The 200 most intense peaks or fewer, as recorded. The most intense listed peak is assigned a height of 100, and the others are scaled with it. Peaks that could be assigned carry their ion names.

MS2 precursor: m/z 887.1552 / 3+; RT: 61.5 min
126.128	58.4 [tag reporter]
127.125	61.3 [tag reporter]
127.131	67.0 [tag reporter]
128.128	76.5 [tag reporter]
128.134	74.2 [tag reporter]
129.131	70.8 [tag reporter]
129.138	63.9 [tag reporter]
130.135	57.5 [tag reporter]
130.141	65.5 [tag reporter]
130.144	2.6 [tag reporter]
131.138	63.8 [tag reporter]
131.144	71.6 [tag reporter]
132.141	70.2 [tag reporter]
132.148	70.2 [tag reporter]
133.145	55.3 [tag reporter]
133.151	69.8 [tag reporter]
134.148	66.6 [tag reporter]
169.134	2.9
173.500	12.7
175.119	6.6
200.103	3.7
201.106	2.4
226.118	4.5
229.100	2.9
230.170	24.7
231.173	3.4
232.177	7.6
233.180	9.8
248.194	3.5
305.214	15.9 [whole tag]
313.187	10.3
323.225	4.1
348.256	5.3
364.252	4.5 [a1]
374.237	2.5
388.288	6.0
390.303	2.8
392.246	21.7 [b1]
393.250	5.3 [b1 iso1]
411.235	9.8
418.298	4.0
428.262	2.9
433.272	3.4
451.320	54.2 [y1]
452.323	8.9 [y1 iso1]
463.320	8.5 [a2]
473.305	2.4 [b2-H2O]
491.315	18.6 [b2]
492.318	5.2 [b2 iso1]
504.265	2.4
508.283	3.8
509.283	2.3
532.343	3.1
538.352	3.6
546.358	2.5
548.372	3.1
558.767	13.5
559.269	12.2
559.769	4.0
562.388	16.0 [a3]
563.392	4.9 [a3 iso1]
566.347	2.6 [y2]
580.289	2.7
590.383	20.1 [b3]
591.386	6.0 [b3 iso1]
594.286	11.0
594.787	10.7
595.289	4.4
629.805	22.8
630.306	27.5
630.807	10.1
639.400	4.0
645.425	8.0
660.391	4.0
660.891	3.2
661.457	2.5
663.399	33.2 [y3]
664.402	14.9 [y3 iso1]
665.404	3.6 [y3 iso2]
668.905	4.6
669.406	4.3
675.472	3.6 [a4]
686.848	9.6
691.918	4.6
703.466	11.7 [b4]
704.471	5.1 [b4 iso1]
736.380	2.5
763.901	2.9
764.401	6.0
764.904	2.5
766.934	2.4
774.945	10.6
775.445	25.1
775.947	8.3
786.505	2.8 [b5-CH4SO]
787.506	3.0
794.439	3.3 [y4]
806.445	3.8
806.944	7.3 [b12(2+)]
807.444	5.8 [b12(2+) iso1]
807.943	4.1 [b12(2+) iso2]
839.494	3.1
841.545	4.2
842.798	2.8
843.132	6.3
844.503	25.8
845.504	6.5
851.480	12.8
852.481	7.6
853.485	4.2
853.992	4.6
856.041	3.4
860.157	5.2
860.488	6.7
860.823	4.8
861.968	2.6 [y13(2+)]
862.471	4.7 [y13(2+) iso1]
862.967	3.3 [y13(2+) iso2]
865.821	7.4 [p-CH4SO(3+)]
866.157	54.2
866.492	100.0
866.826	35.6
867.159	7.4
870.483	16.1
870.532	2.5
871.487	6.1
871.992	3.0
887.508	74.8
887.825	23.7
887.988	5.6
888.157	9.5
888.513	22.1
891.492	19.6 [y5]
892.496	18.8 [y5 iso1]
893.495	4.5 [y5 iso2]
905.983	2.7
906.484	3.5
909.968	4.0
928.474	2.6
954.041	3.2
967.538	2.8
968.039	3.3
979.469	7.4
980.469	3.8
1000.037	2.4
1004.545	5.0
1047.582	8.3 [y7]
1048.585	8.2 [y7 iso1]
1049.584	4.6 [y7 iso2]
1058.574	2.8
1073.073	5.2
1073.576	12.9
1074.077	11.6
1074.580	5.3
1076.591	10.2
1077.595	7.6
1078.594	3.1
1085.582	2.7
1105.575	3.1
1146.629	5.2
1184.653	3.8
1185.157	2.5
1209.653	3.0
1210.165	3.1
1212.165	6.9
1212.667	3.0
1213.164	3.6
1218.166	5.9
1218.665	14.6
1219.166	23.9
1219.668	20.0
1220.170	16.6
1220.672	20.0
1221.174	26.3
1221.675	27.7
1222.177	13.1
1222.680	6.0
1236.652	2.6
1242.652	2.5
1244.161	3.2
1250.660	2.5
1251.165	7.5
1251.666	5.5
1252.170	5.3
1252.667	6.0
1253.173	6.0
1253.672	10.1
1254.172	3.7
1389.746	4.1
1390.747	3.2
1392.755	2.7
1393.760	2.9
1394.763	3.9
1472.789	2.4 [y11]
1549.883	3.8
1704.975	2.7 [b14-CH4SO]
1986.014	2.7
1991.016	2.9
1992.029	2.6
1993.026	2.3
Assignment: (tmtpro)-SVVLM(ox)SHLGRPDGVPMPDK(tmtpro) [confident, 99%]
Modified residues: a TMTpro tag on the N-terminus, oxidation on M5 and a TMTpro tag on K19 | Elemental formula: C104[13C]14H197N27[15N]4O33S2 | Explained intensity: 54% | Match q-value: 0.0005 | Protein's organism: Rattus norvegicus | Measured neutral mass: 2658.444 Da | Order not fixed by the main ion series: M5-S6, H7-L8, G9-D12, G13-V14

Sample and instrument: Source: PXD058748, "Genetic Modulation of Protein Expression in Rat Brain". The biological source of the sample is Rattus norvegicus. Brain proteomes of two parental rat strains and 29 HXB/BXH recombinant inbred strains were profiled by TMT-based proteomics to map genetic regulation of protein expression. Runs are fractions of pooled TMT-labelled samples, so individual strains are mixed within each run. Sample conditions: material: whole brain. Proteolysis: trypsin. The spectra come from Orbitrap Fusion, and fragmentation was by HCD.